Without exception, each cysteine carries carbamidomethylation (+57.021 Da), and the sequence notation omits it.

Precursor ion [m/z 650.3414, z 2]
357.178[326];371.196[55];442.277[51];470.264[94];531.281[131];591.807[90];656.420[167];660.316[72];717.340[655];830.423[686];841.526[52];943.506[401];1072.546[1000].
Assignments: 531.281 y4; 660.316 y5; 717.340 y6; 830.423 y7; 943.506 y8; 1072.546 y9; 357.178 b3; 470.264 b4; 591.807 y10-H2O++; 371.196 int. QEI
Rank 1: VQEIIGECPVR
Conf.: fair, 75%
Also possible: VQELIGECPVR [speculative, 25%]
Observed mass: 1298.668 Da

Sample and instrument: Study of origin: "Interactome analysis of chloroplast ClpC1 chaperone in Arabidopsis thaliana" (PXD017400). Sample source (organism): Arabidopsis thaliana. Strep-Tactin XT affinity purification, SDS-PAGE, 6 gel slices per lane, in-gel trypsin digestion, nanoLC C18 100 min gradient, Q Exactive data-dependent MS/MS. The sample: material: rosette leaf, StrepTactin affinity eluate. The digesting enzyme was trypsin. MS instrument: Q Exactive.